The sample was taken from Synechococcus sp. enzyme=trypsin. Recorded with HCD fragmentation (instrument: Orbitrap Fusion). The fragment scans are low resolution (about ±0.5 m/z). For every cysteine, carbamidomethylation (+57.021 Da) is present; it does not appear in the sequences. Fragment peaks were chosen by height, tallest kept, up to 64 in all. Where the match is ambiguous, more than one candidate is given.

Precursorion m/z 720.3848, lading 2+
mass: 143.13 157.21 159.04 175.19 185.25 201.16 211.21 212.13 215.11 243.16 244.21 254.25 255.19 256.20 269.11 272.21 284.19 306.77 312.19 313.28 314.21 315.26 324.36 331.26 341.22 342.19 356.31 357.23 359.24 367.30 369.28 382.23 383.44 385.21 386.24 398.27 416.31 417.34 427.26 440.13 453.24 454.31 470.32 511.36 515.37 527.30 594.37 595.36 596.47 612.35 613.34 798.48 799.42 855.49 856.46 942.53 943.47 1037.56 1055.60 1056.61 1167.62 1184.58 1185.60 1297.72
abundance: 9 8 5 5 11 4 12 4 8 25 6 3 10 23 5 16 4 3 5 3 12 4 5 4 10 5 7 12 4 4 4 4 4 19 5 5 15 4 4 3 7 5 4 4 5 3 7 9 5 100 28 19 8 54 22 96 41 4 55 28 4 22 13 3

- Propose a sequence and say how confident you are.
  AALELSGWPVGSPR - 99%

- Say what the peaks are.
  143.13 -> b2, 157.21 -> y1-H2O, 159.04 -> Imm-W, 175.19 -> y1, 254.25 -> y2-H2O, 255.19 -> y2-NH3, 256.20 -> b3, 272.21 -> y2, 341.22 -> y3-H2O, 357.23 -> a4, 359.24 -> y3, 367.30 -> b4-H2O, 385.21 -> b4, 386.24 -> b4 iso1, 398.27 -> y4-H2O, 416.31 -> y4, 417.34 -> y4 iso1, 470.32 -> a5, 515.37 -> y5, 594.37 -> y6-H2O, 595.36 -> y6-NH3, 612.35 -> y6, 613.34 -> y6 iso1, 798.48 -> y7, 799.42 -> y7 iso1, 855.49 -> y8, 856.46 -> y8 iso1, 942.53 -> y9, 943.47 -> y9 iso1, 1037.56 -> y10-H2O, 1055.60 -> y10, 1056.61 -> y10 iso1, 1167.62 -> y11-NH3, 1184.58 -> y11, 1185.60 -> y11 iso1, 1297.72 -> y12

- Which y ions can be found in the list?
  y1, y2, y3, y4, y5, y6, y7, y8, y9, y10, y11 and y12.

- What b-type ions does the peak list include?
  b2, b3 and b4.